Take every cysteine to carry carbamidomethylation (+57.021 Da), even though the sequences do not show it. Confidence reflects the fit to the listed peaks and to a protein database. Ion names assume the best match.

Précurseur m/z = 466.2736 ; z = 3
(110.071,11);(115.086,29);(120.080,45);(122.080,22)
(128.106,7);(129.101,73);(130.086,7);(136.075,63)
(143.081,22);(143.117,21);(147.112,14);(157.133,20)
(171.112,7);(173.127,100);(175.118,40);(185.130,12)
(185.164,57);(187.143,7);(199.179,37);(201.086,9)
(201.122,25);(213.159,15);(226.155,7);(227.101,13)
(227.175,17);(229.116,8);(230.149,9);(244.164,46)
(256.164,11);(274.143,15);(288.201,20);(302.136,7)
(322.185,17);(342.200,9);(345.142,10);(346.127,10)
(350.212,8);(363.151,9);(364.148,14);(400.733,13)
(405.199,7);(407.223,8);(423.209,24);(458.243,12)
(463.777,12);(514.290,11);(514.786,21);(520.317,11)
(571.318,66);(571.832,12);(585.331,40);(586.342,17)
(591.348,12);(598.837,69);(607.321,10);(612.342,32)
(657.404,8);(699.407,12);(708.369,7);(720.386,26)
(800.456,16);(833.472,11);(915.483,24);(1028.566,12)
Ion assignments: y1 +R 175.12, y2 +I 288.20, y4 +PE 514.29, y5 +G 571.32, y6 +K 699.41, y6 2+ 350.21, y7 +T 800.46, y7 2+ 400.73, y8 +D 915.48, y8 2+ 458.24, y9 +L 1028.57, y9 2+ 514.79, b2 +AA 143.08, b3 +I 256.16, a2 115.09
Best match: AAILLDTKGPEIR
Reliability: fairly high, 90%
Elemental formula: C62H109N17O19 | Error: -6.9 ppm | Bonds covered: 10 of 12 | Measured neutral mass: 1395.799 Da
Further peaks fit a co-eluting peptide: VLEAYLPK [z=2] - y1 147.11, b2 213.16, y2 244.16, b3 342.20, y5 591.35, y6 720.39, y7 833.47

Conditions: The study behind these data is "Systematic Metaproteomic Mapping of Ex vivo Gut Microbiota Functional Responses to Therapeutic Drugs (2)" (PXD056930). Sample conditions: organism: human gut metagenome; material: feces (ex vivo cultured gut microbiota). Digestion of the proteins employed trypsin. Peptides were fragmented with HCD and the spectra were recorded on Orbitrap Exploris 480.